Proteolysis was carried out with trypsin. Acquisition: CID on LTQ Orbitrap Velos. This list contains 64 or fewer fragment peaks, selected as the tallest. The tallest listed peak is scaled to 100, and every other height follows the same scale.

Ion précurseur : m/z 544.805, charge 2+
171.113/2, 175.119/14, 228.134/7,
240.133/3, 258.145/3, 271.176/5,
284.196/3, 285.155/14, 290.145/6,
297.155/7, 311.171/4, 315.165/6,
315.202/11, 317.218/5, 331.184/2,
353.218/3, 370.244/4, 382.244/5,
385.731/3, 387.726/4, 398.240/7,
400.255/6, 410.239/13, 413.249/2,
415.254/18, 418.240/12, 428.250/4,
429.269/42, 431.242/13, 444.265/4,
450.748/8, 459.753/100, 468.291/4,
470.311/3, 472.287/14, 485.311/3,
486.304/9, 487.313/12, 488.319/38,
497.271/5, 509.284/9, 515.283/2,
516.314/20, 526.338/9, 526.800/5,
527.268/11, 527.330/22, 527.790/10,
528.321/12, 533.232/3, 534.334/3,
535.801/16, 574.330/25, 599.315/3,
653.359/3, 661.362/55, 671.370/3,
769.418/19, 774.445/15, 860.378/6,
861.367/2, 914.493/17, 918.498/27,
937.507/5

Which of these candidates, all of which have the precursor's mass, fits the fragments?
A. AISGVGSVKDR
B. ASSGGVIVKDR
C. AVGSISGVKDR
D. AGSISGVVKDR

Answer C: AVGSISGVKDR.

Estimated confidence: almost certain
Peak assignments:
y1	175.119
y2	290.145
y3	418.240
y5	574.330
y6	661.362
y6^2	331.184
y7	774.445
y7^2	387.726
y8^2	431.242
y9	918.498
y9^2	459.753
y10^2	509.284
b2	171.113
b3	228.134
b4	315.165
b5	428.250
b6	515.283
b8	671.370
b10	914.493
y9-18^2	450.748
b4-18	297.155
b5-18	410.239
b6-18	497.271
b8-18	653.359
a5	400.255
prec-18^2	535.801
internal-GSI-18	240.133
internal-GSI	258.145